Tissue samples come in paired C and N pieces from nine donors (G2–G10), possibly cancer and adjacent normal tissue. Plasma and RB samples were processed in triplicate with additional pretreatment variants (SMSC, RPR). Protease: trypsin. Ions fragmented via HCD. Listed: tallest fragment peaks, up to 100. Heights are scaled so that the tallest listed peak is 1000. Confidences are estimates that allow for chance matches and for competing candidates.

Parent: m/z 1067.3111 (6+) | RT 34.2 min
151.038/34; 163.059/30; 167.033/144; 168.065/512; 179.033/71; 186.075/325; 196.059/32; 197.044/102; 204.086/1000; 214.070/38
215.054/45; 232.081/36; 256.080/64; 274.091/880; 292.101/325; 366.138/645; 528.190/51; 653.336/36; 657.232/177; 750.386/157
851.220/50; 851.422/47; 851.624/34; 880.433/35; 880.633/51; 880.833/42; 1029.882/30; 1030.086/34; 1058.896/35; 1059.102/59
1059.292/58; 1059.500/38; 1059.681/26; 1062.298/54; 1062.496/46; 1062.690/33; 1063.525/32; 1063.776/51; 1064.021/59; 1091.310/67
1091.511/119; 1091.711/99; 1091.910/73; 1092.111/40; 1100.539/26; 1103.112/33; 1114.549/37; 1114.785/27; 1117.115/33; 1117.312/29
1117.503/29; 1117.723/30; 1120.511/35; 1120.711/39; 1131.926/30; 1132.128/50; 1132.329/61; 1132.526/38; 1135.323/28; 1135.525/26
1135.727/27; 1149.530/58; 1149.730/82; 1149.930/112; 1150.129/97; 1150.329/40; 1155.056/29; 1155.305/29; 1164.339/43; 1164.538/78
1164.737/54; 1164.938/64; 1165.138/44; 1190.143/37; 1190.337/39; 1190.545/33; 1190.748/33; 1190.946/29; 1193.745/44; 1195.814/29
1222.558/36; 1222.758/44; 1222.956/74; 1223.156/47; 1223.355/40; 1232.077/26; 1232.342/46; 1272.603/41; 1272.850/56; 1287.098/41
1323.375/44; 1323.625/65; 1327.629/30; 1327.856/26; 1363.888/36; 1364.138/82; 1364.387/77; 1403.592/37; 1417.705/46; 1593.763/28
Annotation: none
Matches: no confident match
Observed mass: 6397.823 Da